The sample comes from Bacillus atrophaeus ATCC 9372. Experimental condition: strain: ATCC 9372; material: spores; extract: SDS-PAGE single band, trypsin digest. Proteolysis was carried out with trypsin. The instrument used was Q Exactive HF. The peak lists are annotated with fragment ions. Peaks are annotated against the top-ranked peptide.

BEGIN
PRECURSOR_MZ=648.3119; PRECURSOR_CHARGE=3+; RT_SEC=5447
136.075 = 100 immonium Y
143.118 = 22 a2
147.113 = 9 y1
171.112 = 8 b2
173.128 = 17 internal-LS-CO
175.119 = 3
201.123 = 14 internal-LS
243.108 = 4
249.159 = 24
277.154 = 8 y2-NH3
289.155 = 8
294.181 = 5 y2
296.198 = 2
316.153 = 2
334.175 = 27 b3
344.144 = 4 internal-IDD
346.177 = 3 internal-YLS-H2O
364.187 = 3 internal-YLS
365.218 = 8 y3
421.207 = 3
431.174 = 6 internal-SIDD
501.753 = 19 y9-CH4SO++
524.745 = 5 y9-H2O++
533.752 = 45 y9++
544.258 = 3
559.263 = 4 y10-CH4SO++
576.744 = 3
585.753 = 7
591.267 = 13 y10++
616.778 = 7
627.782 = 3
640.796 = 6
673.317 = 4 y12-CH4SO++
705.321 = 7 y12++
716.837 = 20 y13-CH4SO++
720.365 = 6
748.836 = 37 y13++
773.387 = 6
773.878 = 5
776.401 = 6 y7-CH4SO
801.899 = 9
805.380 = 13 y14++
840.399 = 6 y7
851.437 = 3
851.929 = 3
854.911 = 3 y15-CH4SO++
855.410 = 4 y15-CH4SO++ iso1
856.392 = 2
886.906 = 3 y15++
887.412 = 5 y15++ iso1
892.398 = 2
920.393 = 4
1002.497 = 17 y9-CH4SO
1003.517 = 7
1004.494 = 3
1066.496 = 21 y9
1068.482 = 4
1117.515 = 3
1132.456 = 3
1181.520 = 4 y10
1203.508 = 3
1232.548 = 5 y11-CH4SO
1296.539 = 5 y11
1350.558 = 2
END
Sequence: GLYLSIDDPEGM[+15.9949]RDAFK
Chance of being right: 99%
Mods: oxidation on M12
Molecular formula: C85H131N21O29S
Calculated mass: 1941.9142 Da
Precursor error: -0.2 ppm
Intensity explained: 77%
Cleavages seen: 11 of 16
Source protein: Malate dehydrogenase (BATR1942_12745, A0ABM5M063)
Residues: 125-141
Species: Bacillus atrophaeus
Observed mass: 1941.914 Da
Order taken from the database: G1-L2, P9-E10, G11-D14